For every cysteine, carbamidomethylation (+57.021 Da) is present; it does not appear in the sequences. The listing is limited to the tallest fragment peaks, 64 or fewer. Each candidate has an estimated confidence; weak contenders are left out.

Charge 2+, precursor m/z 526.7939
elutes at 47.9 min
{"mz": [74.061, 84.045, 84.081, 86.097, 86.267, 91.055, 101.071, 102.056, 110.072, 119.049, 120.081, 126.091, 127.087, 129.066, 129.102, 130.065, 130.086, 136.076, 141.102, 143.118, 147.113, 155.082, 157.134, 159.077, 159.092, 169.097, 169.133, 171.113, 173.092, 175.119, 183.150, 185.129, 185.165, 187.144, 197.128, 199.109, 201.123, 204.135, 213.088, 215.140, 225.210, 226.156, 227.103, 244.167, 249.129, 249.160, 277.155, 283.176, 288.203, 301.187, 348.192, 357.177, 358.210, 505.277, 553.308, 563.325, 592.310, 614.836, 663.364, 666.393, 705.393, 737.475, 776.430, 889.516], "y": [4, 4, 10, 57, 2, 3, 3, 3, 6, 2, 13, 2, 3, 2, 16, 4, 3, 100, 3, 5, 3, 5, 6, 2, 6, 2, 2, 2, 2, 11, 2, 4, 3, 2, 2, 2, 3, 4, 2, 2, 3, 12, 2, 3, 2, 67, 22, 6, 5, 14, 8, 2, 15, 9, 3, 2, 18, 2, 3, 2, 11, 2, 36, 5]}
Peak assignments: 204.14 is y2, 301.19 is y3, 358.21 is y4, 505.28 is y5, 592.31 is y6, 705.39 is y7, 776.43 is y8, 889.52 is y9, 277.16 is b2, 348.19 is b3, 283.18 is y3-H2O, 249.16 is a2, 127.09 is int(GP-CO), 155.08 is int(GP), 157.13 is int(LA-CO), 185.13 is int(LA), 201.12 is int(IS), 226.16 is int(PK), 84.08 is immonium K-NH3, 86.10 is immonium L/I, 120.08 is immonium F, 136.08 is immonium Y
What it could be:
  YLAISFGPKG, high, 99%
Chemical formula: C51H77N11O13; Calculated mass: 1051.5702 Da; Share of listed intensity explained: 76%; Bonds covered: 8 of 9; From protein: PQQ-binding-like beta-propeller repeat protein (OGH68_14535, A0ABY6I6F1); Species: Streptomyces peucetius; Measured neutral mass: 1051.573 Da; Order not shown by the fragments: K9-G10

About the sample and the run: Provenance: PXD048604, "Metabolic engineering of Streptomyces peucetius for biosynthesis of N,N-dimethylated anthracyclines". Sample from Streptomyces peucetius subsp. caesius. Protease: trypsin. The spectra come from Q Exactive HF, and fragmentation was by HCD.